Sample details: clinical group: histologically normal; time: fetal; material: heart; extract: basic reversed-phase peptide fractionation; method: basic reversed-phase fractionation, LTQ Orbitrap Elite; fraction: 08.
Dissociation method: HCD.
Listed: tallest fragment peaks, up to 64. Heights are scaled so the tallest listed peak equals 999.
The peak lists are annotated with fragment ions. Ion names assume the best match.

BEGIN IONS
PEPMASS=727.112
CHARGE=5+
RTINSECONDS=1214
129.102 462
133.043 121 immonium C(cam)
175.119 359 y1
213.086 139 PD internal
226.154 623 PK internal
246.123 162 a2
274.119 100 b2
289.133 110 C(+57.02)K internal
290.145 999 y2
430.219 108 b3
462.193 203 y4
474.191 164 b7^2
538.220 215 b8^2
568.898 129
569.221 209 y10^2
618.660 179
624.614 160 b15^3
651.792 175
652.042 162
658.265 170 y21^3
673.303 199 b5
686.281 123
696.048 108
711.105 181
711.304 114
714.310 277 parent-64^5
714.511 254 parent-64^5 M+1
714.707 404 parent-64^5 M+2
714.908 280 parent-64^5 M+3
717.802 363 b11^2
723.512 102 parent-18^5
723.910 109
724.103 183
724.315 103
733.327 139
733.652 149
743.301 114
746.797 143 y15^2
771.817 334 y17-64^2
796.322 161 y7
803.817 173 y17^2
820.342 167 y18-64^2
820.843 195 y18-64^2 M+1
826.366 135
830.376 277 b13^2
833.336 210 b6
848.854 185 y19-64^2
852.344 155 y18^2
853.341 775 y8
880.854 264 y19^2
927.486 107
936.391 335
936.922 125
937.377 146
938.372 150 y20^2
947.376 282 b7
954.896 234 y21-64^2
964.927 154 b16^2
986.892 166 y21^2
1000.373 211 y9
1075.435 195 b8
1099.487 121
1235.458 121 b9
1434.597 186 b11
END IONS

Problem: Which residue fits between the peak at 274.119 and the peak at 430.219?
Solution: It works out to 156.100, which fits arginine (R) (residue mass 156.101).

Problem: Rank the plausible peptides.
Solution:
1) SWRNEC(+57.02)NQC(+57.02)KAPKPDGPGGGPGGSHM(+15.99)GGNYGDDR (99%)

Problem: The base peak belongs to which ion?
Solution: The m/z 290.145 peak is y2, meaning the last 2 residues (DR), charge 1+.

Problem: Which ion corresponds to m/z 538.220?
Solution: The peak at m/z 538.220 comes from b8^2, that is, the first 8 residues (SWRNECNQ), charge 2+.